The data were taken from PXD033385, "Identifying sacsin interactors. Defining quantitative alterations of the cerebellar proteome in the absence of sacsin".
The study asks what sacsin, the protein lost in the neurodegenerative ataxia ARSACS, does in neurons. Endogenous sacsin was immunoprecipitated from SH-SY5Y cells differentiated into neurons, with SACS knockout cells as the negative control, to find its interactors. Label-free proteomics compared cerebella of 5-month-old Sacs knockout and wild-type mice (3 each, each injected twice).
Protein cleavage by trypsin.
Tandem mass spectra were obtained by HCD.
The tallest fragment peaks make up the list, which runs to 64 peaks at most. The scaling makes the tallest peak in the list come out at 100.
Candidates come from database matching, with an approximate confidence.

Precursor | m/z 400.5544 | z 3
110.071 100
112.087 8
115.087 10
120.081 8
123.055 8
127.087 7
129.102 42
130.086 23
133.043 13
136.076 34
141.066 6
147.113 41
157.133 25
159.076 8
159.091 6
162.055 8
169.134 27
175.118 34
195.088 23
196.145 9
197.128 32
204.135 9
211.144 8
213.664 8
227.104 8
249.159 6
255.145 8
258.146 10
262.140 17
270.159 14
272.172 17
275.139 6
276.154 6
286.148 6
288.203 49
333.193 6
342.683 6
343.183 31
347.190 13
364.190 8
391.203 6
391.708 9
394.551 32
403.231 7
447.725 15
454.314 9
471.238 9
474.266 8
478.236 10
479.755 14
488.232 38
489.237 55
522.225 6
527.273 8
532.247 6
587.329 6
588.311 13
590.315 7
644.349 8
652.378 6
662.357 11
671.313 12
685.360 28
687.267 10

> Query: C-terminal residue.
Arginine, written R.

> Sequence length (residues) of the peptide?
It contains 10 residues.

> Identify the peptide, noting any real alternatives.
QLVRDNADLR - very strong

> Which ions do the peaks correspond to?
112.087 Imm-R-NH3
175.118 y1
249.159 b4++
286.148 y5-NH3++
288.203 y2
394.551 precursor-H2O+++
403.231 y3
447.725 b8-H2O++
471.238 y8-NH3++
474.266 y4
479.755 y8++
588.311 y5

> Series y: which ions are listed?
y1, y2, y3, y4, y5 and y8.